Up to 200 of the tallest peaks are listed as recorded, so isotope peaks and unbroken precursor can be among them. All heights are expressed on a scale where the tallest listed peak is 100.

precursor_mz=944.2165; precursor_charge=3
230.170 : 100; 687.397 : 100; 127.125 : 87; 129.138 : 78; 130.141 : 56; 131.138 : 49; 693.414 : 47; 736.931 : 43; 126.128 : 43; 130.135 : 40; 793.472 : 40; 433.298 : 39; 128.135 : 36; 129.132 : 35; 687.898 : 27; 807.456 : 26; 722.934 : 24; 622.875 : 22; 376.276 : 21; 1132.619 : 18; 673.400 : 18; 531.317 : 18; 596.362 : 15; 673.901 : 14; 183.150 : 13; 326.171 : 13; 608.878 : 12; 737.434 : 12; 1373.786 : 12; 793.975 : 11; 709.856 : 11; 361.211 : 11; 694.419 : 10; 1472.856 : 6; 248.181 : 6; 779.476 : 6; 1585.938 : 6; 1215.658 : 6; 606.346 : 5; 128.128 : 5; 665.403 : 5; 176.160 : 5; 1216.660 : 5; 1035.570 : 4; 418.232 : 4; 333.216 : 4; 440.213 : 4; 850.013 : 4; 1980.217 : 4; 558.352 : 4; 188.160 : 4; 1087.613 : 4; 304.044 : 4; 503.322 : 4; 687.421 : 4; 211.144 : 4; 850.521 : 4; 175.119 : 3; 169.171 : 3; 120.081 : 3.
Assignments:
126.128 tag reporter
127.125 tag reporter
128.128 tag reporter
128.135 tag reporter
129.132 tag reporter
129.138 tag reporter
130.135 tag reporter
130.141 tag reporter
131.138 tag reporter
183.150 internal LP-28
211.144 internal LP
230.170 intact tag
326.171 internal PLD
333.216 a1
361.211 b1
376.276 y1
418.232 b2
433.298 y2
440.213 internal PLDN
503.322 a3
531.317 b3
558.352 b6^2
596.362 y3
622.875 b7^2
687.397 b8^2
687.898 b8^2+i
693.414 y4
694.419 y4+i
736.931 b9^2
737.434 b9^2+i
793.472 b10^2
793.975 b10^2+i
807.456 y5
850.013 b11^2
850.521 b11^2+i
1035.570 y7
1132.619 y8
1373.786 b8
1472.856 b9
1585.938 b10
Best match: [+229.1629]-MGLINK[+229.1629]EEVLLPLDNPYGK[+229.1629]
Estimated confidence: high
Alternatives: n/a
Modifications: a TMT 6/10/11-plex tag on the N-terminus, a TMT 6/10/11-plex tag on K6 and a TMT 6/10/11-plex tag on K19
Error: -0.2 ppm
Explained intensity: 88%
Protein match: Uricase (Uox, P25688)
Position in protein: 272-290
Taxon: Mus musculus
Neutral mass: 2829.628 Da
Stretches of unproven order: I4-K6, L13-D14

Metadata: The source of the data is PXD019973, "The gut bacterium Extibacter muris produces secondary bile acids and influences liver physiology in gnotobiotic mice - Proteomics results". Derived from Mus musculus. The sample was digested using trypsin. Instrument for these spectra: Q Exactive HF.